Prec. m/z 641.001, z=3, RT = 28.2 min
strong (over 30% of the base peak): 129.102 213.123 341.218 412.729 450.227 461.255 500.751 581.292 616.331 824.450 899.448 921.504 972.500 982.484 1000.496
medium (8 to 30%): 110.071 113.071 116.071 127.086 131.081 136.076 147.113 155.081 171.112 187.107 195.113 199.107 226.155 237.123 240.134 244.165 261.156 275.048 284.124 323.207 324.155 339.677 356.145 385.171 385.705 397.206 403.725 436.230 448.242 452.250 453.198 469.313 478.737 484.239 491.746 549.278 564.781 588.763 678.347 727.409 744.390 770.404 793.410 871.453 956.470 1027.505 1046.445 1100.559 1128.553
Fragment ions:
- imm H, 110.071
- a2, 127.086
- y1-H2O, 129.102
- y1, 147.113
- b2, 155.081
- y3(2+), 171.112
- internal PP, 195.113
- internal TP, 199.107
- y2-H2O, 226.155
- y2, 244.165
- internal PGE, 284.124
- y3-H2O, 323.207
- internal PPE, 324.155
- y3, 341.218
- internal PEE, 356.145
- internal PGET, 385.171
- b8(2+), 385.705
- y7-H2O(2+), 403.725
- y7(2+), 412.729
- b4, 448.242
- b9(2+), 450.227
- y8-H2O(2+), 452.250
- internal PPEE, 453.198
- y8(2+), 461.255
- y4, 469.313
- internal PEEK, 484.239
- b10-H2O(2+), 491.746
- b10(2+), 500.751
- b11(2+), 549.278
- internal PPEEK, 581.292
- b6, 616.331
- internal PPEEKP, 678.347
- b8, 770.404
- y7, 824.450
- a9, 871.453
- b9, 899.448
- y8, 921.504
- a10, 972.500
- b10-H2O, 982.484
- b10, 1000.496
Ranked matches:
* GPHRPAPGETPPEEKPPK | 0.99
Mods: none
Molecular formula: C85H133N25O26
Monoisotopic mass: 1919.9854 Da
Explained intensity: 76%
Bonds covered: 11 of 17
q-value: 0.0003
Protein's organism: Bos taurus
Measured neutral mass: 1919.981 Da
Termini: one end was not made by the enzyme
Stretches of unproven order: G1-P2, H3-R4, P5-A6, P7-G8, P12-E14

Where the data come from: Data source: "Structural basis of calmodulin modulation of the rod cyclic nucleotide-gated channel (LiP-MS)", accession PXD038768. The sample was obtained from Bos taurus. Experimental condition: material: rod outer segment membranes. Cleavage enzyme: trypsin. Which instrument and fragmentation? Orbitrap Exploris 480 and HCD.